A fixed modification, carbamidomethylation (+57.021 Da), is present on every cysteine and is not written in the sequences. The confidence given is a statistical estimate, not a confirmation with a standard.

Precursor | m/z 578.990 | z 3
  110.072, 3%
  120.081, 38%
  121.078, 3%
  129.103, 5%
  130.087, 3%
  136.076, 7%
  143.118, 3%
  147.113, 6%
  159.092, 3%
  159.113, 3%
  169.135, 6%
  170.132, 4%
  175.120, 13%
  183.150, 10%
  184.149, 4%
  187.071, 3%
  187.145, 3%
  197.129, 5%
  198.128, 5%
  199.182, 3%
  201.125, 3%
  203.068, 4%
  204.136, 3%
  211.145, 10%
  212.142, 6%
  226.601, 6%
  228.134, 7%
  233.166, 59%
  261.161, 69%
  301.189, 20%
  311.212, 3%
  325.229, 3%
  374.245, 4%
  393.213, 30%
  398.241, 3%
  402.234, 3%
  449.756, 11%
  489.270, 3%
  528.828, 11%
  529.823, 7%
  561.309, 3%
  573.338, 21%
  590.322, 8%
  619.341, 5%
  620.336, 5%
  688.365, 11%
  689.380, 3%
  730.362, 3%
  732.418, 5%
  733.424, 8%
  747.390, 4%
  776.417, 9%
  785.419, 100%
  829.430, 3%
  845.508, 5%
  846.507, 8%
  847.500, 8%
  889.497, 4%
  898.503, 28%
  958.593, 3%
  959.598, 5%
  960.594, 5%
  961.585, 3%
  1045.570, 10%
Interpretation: LNLGWYVISVTSTPGK
Match probability: 90%
Not ruled out: n/a
Molecular formula: C81H127N19O23
Monoisotopic mass: 1733.9352 Da
Explained intensity: 15%
Cleavages seen: 12 of 15
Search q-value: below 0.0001
Residues whose order the peaks leave open: L1-N2, L3-G4, W5-Y6
Assigned peaks:
y1+: 147.113
y2+: 204.136
y3+: 301.189
y4+: 402.234
y5+: 489.270
y6+: 590.322
y7+: 689.380
y8+: 776.417
y9+: 889.497
b2+: 228.134
b4+: 398.241
b6+: 747.390
y1-H2O+: 129.103
y1-NH3+: 130.087
b6-NH3+: 730.362
b7-NH3+: 829.430
imm. Y: 136.076
imm. W: 159.092
Looks chimeric with: IFLPDGLLDR [z=2] - y1+ 175.120, b2+ 261.161, b3+ 374.245, y5+ 573.338, y6+ 688.365, y7+ 785.419, y8+ 898.503, y9+ 1045.570

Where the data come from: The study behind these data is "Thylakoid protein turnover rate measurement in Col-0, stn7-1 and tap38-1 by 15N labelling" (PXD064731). Source organism: Arabidopsis thaliana. The sample: strain: Col-0; genotype: wild type; treatment: 15N metabolic labelling. Enzyme used for proteolysis: trypsin. Instrument: Orbitrap Exploris 240, HCD.